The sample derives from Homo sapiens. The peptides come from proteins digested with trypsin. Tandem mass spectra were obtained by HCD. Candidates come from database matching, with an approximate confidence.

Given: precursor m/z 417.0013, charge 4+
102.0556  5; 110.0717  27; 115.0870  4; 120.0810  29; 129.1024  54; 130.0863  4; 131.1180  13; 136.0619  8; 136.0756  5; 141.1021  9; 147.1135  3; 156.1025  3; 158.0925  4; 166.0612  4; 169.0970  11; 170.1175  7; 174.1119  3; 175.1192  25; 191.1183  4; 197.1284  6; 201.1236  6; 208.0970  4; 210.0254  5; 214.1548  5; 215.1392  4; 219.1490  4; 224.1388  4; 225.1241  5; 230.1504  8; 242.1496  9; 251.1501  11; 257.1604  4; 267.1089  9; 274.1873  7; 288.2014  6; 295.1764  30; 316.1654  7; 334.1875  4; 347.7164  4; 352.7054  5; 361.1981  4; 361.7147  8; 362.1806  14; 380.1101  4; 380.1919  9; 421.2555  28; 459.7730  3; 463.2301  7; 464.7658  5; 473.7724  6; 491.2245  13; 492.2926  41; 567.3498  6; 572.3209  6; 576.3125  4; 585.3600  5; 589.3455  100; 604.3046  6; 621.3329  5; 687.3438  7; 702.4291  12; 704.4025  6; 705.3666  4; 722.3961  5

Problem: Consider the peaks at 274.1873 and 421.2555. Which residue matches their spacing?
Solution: The gap is 147.0682, which matches phenylalanine (F), residue mass 147.0684.

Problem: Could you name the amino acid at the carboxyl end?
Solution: Arginine, i.e. R.

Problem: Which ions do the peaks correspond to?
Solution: 102.0556 = imm E, 110.0717 = imm H, 120.0810 = imm F, 141.1021 = int. PA-28, 158.0925 = y1-17, 169.0970 = int. PA, 175.1192 = y1, 197.1284 = int. LT-18, 214.1548 = a2, 215.1392 = int. LT, 224.1388 = b2-18, 225.1241 = b2-17, 230.1504 = int. TK, 242.1496 = b2, 251.1501 = int. LH, 257.1604 = y2-17, 267.1089 = int. HE, 274.1873 = y2, 295.1764 = y5^2+, 316.1654 = int. PAF, 362.1806 = int. LHE-18, 380.1919 = int. LHE, 421.2555 = y3, 473.7724 = b8-17^2+, 492.2926 = b4, 572.3209 = y5-17, 589.3455 = y5, 604.3046 = b5-17, 621.3329 = b5, 702.4291 = y6

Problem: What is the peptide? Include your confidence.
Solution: LQLHELTKLPAFVR
Certainty: firm
Also possible: none in contention